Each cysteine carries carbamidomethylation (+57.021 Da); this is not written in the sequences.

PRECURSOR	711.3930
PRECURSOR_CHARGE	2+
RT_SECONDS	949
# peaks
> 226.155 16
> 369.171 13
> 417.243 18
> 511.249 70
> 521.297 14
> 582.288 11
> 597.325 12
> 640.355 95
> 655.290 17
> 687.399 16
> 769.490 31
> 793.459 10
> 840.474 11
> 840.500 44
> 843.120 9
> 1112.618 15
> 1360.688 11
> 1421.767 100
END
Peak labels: 840.500 y9 | 640.355 y14++ | 511.249 b6 | 582.288 b7 +A | 226.155 y2-H2O | 1421.767 precursor
First choice: AAPAAEAPAKSAAAPK, 60%

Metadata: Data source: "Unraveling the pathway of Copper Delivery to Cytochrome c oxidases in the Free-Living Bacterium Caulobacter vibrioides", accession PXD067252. Species of origin: Caulobacter vibrioides NA1000. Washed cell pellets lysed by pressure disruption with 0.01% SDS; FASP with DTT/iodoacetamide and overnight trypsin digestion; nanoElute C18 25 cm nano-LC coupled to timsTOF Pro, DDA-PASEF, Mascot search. Recorded for this sample: strain: NA1000; material: whole cells. Digestion protease: trypsin. Instrument used: timsTOF Pro.